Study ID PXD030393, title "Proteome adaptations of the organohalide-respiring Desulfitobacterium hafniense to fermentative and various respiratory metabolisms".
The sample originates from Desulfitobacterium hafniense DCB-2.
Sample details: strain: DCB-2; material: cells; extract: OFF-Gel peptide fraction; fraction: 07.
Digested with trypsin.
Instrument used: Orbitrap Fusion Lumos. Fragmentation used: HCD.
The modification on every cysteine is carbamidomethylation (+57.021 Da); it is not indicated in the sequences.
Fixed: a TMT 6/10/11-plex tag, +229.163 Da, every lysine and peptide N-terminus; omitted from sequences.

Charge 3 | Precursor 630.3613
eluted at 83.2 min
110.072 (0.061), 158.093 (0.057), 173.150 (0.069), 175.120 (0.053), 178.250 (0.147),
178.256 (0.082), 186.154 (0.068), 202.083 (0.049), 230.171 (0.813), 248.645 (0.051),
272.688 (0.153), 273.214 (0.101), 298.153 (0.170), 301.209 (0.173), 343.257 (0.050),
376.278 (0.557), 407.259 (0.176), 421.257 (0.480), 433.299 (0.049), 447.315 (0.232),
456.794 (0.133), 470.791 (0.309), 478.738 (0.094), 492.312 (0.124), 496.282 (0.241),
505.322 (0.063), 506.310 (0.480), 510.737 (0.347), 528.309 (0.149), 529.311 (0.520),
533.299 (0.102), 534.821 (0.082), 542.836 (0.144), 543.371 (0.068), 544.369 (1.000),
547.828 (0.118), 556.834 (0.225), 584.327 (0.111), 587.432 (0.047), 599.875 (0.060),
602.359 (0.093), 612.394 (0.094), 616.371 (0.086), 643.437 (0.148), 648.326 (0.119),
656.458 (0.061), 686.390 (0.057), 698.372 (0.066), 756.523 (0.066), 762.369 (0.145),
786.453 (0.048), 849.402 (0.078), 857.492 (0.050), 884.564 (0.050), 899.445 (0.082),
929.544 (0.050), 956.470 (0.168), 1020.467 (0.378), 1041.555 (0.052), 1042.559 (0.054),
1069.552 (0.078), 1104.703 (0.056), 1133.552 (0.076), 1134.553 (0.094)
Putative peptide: M(+15.99)GVDNSNGLLVPAK
Reliability: high, 99%
Chemical formula: C76[13C]8H143N19[15N]2O25S
Bonds covered: 10 of 13
Source protein: Uncharacterized protein (Dhaf_2078, B8FRX7)
Taxon: Desulfitobacterium hafniense
Residues the ladder does not order: M1-V3, N7-G8
Fragment annotation: 230.171: cleaved tag; 272.688: y3++; 376.278: y1; 447.315: y2; 533.299: b3; 544.369: y3; 584.327: b4-CH4SO; 643.437: y4; 648.326: b4; 698.372: b5-CH4SO; 756.523: y5; 762.369: b5; 849.402: b6; 899.445: b7-CH4SO; 956.470: b8-CH4SO; 1020.467: b8; 1069.552: b9-CH4SO; 1133.552: b9; 1134.553: b9 isotope